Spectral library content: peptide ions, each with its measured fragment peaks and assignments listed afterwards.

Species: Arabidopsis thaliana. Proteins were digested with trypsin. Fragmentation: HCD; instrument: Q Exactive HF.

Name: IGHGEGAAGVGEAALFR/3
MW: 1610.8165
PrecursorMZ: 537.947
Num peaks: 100
141.065 4
143.117 4 a2
147.113 6
155.081 3
157.097 6 internal GV
159.076 8 internal GE-CO
159.090 2
169.097 3
169.134 5
170.044 4
173.128 3
175.119 16 y1
185.092 3
185.128 3 internal AL
187.071 19 internal GE
187.107 3
187.143 3
195.087 3 internal GH
201.123 4
215.138 3
219.149 4
239.113 3
258.109 7 internal EGA
278.114 4
294.180 8
305.161 8 y2-NH3
308.171 7 b3
322.188 14 y2
329.145 4 internal EGAA
361.684 4
365.193 3 b4
381.153 3 internal GHGE
393.251 3
414.226 5
418.245 4 y3-NH3
435.272 17 y3
458.298 3
467.242 4
494.241 4 b5
504.237 6
506.310 33 y4
509.213 3
524.268 3
530.312 3
534.268 4
545.284 3
547.756 4
553.774 3
561.753 9
562.244 6
567.788 10
573.279 4
577.346 52 y5
580.247 7
594.298 8 a7
597.290 4
601.344 5
604.278 7
611.289 4
622.295 15 b7
636.318 7
637.262 6
675.325 4 b8-H2O
679.316 7
686.845 6
687.334 6
691.358 2
693.332 10 b8
700.358 12
706.390 17 y6
722.359 9 a9
730.387 4
732.340 9 b9-H2O
736.348 3
743.372 3
743.883 4
745.401 5 y7-H2O
746.393 4
748.873 3
750.353 62 b9
757.874 10
763.409 100 y7
787.373 6
793.904 3
799.377 3
821.431 4 a10
827.444 6
848.443 4
849.422 10 b10
862.475 5 y8
870.414 4
877.422 3
878.435 3
906.445 8 b11
919.506 7 y9
985.443 8
1007.468 3
1013.468 4
1035.483 2 b12
1084.505 3
How sure: near certain, 99%

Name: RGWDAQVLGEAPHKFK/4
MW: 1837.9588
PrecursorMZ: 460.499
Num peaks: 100
141.101 7
143.118 18
147.113 36 y1
158.092 6
159.076 10
159.091 8 W immonium
171.113 21
173.128 7
175.119 18
177.102 22
183.113 11
183.149 8
185.165 16
187.072 22
200.139 7
201.124 11
212.103 22
213.159 7
218.150 7
228.134 6
235.118 13
235.144 38
246.181 11
249.159 9
253.093 7
258.106 7 internal GEA
260.197 12
263.139 7
265.118 12
265.159 14
283.104 9
293.112 9
294.181 12 y2
300.155 17 internal LGE
307.143 6
316.166 7
325.188 10
328.698 7 y5^2
357.250 28
363.214 10 internal PHK
364.215 13 y6^2
371.191 7 internal LGEA
372.142 8
374.159 10
381.215 7
390.153 12
400.212 6 b3
412.147 7
422.277 8 y3
432.259 14
443.251 6
448.242 6 y8-H2O^2
450.247 14
456.319 6
457.249 34 y8^2
477.272 9
493.778 16
494.288 13
498.206 7 b4-NH3
511.256 13
513.790 34 y9^2
515.235 100 b4
517.251 7
526.189 23
529.309 75
545.247 14
559.338 8 y4
563.328 15 y10^2
575.307 8
586.273 48 b5
603.298 25
605.330 9
610.330 8
618.845 8 y11-NH3^2
619.339 7
620.318 15
631.324 9
656.392 68 y5
664.379 6
672.431 16
686.336 16 a6
714.330 60 b6
716.375 22
727.430 17 y6
733.394 7
741.389 10
745.401 8
751.416 9
755.466 7
767.392 6
773.393 15 b14^2
774.385 7
785.402 15 a7
787.418 9
790.423 6
805.405 6
808.429 29
813.398 13 b7
913.489 36 y8
1026.571 6 y9
How sure: near certain, 99%

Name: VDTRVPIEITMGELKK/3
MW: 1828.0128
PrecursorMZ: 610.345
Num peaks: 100
143.118 18
147.113 35 y1
155.082 11
157.097 11
158.092 9
159.091 10
165.055 11
173.129 9
175.119 94
182.081 20
183.149 15
187.144 16
195.075 10
197.128 12
200.139 11
201.123 13
212.102 10
215.102 9 b2
215.139 23
228.134 18
230.113 19
242.186 11
260.197 8
262.118 10
269.113 10
275.208 15 y2
285.157 12
294.182 11
295.184 13
299.177 8
301.035 15
303.050 8
312.134 38
318.113 12 internal MGE
320.693 8
326.171 8
334.691 27 b6^2
369.156 44
377.234 14
388.293 12 y3
395.229 9
396.232 24
403.728 11 y7^2
414.743 8
440.229 9
440.598 10
454.297 12
455.751 16 b8^2
465.281 10
468.224 16
472.253 15 b4
482.309 46
529.308 8
567.363 9
571.320 40 b5
574.357 43 y5
575.368 9
576.358 15
592.360 10
601.353 14
604.867 77
605.369 100
621.387 23
632.331 8
650.821 9
660.388 14
660.886 22
668.899 12
669.402 22
677.354 12
677.609 11
677.860 14
694.356 9
696.407 32
705.397 40 y6
714.851 13
715.374 8
718.440 12
718.931 21
734.469 49
737.411 25
760.406 9
771.395 13
776.391 10
781.458 33 b7
800.875 13
801.380 16
806.445 72 y7
807.969 16 y14^2
811.434 16
833.546 10
865.478 13 y15^2
890.564 22
910.500 98 b8
919.534 26 y8
940.522 11
1016.608 26
1023.588 16 b9
1044.607 26
1048.579 19 y9
How sure: near certain, 99%

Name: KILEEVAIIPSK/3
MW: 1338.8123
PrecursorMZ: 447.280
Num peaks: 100
141.102 5
143.117 3 internal VA-CO
147.113 22 y1
155.118 7
157.097 5 y3-H2O^2
157.134 12 internal AI-CO
159.092 7
170.060 4
171.113 1 internal VA
173.128 2
175.119 9
177.102 3
183.113 13
183.149 5 internal IP-CO
185.092 7 internal PS
185.129 8 internal AI
187.143 3
195.112 2
197.129 1
197.164 4
199.181 11 internal IL-CO
200.139 38
201.123 3
203.102 6
211.143 3 internal IP
212.140 1
213.123 8
214.191 1 a2
215.138 3 internal LE-CO
216.134 8 y2-H2O
219.149 2
226.117 2
227.176 5 internal IL
228.134 9
231.098 5 internal EE-CO
234.145 24 y2
240.133 4
241.082 1 internal EE-H2O
242.113 3
242.185 2 b2
243.134 4 internal LE
259.092 2 internal EE
260.124 2
260.196 1
265.118 2
272.173 6
276.171 5
284.161 1
294.182 10
295.181 1
298.211 2 internal AII
301.187 2
304.165 1
313.189 8 y3-H2O
325.224 3
331.198 100 y3
331.229 2
353.219 3
355.199 3
355.271 4 b3
369.176 2
372.177 9 internal LEE
395.228 3
400.221 4
407.268 4
421.926 3
430.236 7
444.282 27 y4
464.782 4
466.301 3 b4-H2O
471.244 4 internal LEEV
484.313 7 b4
494.299 5
542.279 1
556.786 1
557.284 2
557.365 11 y5
585.362 8 a5
586.351 4
587.332 5
595.345 17 b5-H2O
613.356 30 b5
628.404 17 y6
631.357 2
648.373 3
666.382 36
684.429 7 a6
694.413 3 b6-H2O
712.426 14 b6
727.475 1 y7
733.396 2
734.407 3
755.466 2 a7
765.451 3 b7-H2O
779.461 2
783.463 13 b7
789.446 5
881.465 3
882.472 4
896.549 4 b8
How sure: near certain, 99%

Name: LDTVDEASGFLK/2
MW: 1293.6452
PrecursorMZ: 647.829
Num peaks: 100
141.102 15
143.118 44
147.113 49 y1
155.082 22
157.134 23
158.092 11
159.092 46
169.098 12
169.134 54
171.113 12
173.129 31
175.119 66
183.113 26
185.129 17
186.087 25
197.129 43
199.180 16
200.103 21
200.139 16
201.123 47 a2
207.111 14
216.098 15
217.134 15
223.155 28
228.134 19
229.118 49 b2
231.096 13
234.122 12
235.106 13
235.117 11
246.181 14
251.150 26
258.145 12
260.197 11 y2
262.149 30
263.103 16
283.141 14
286.140 42
300.157 16
312.157 20 b3-H2O
317.218 16
330.166 22 b3
369.261 15
385.211 18
465.206 24
481.752 15
482.306 18
513.264 32
525.238 11
530.278 69
551.314 13 y5
576.359 11
604.868 64
615.359 32
617.298 11
622.359 18 y6
624.312 14
626.357 31
630.313 19
633.298 12
640.829 20
641.324 24
660.370 12
666.344 11
677.604 12
691.360 13
698.370 11
718.418 33
718.934 32
738.889 15
739.385 19
741.383 14
747.334 30
751.397 25 y7
763.410 61
780.364 14
781.385 12
811.446 11
844.441 11
848.414 11 y8-H2O
850.443 34
851.345 12
858.367 18
865.429 16
866.426 100 y8
875.390 30
880.466 13
901.514 20
962.494 24
965.495 29 y9
988.478 23
997.513 22
1042.528 15
1043.526 48
1059.552 11
1066.538 33 y10
1112.535 29
1156.608 22
1167.558 12
1181.564 15 y11
How sure: near certain, 99%